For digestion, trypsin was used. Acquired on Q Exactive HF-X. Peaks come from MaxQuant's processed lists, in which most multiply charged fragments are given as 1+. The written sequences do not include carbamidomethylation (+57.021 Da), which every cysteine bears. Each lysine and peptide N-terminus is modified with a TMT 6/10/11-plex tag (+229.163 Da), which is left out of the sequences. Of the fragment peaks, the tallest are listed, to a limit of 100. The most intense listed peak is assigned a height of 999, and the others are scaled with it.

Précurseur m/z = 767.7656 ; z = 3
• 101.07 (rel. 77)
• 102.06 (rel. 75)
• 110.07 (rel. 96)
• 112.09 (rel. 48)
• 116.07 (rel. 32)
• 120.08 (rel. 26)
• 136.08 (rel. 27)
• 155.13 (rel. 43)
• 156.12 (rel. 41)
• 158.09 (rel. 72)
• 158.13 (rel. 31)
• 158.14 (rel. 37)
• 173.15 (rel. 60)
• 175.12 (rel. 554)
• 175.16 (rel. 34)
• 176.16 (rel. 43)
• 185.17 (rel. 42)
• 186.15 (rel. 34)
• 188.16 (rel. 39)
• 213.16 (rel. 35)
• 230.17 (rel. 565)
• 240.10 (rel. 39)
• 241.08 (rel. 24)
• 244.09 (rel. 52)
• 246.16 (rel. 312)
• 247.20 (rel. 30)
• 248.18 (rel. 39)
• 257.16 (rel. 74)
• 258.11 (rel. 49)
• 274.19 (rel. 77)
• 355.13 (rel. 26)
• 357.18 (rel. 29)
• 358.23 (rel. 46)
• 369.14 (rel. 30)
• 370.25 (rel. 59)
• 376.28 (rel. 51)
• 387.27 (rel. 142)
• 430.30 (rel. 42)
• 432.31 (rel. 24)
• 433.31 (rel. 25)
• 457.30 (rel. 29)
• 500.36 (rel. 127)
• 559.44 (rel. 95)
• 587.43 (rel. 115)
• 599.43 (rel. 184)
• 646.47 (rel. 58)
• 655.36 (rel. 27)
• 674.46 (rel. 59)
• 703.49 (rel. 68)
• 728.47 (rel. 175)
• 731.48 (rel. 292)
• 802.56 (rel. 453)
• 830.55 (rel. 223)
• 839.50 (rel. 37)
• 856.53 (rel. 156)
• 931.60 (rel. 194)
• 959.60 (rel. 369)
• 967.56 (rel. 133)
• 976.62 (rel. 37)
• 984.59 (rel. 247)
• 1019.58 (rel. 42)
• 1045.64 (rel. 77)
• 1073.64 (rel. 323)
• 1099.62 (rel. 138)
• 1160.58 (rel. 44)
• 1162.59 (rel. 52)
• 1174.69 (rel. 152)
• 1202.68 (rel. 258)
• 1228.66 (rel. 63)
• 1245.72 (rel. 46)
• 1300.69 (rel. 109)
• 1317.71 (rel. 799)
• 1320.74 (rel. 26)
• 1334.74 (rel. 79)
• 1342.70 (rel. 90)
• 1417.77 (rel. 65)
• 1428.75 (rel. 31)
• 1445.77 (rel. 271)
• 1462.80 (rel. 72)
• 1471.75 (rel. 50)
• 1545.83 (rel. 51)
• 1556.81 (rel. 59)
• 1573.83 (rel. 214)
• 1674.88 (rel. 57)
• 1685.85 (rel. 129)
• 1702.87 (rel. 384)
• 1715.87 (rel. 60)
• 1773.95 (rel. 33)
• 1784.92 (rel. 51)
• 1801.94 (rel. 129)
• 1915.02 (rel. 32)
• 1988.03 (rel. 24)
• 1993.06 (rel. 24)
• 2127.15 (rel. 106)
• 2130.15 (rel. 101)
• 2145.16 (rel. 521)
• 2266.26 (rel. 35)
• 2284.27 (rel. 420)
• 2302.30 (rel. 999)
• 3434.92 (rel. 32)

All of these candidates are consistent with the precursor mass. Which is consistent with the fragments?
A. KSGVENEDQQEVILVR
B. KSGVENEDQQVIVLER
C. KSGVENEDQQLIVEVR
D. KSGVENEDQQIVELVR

Chosen: A (KSGVENEDQQEVILVR). Per candidate, the matched b and y ions number 25 for A, 19 for B, 20 for C and 22 for D.

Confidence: firm, 99%
Peak labels: 1317.71 = b8; 230.17 = cleaved tag; 175.12 = y1; 802.56 = a4; 1702.87 = b11; 959.60 = b5; 1073.64 = b6; 731.48 = b3; 1445.77 = b9; 1202.68 = b7; 984.59 = y8; 830.55 = b4; 1573.83 = b10; 931.60 = a5; 599.43 = y5; 728.47 = y6; 856.53 = y7; 1174.69 = a7; 387.27 = y3; 1099.62 = y9; 967.56 = y8-NH3; 1801.94 = b12; 1685.85 = b11-NH3; 500.36 = y4; 587.43 = b1; 1300.69 = b8-NH3; 559.44 = a1; 1342.70 = y11; 1045.64 = a6; 101.07 = imm. Q; 274.19 = y2; 102.06 = imm. E; 257.16 = y2-NH3; 158.09 = y1-NH3; 703.49 = a3; 1417.77 = a9; 1228.66 = y10; 1556.81 = b10-NH3; 370.25 = y3-NH3; 674.46 = b2; 646.47 = a2; 1674.88 = a11; 244.09 = internal-EN; 1784.92 = b12-NH3; 1545.83 = a10; 1471.75 = y12; 258.11 = internal-QE; 112.09 = imm. R-NH3; 185.17 = internal-VI-CO; 240.10 = internal-QE-H2O; 839.50 = y7-NH3; 213.16 = internal-VI; 1773.95 = a12; 1915.02 = b13; 1428.75 = b9-NH3; 357.18 = internal-QEV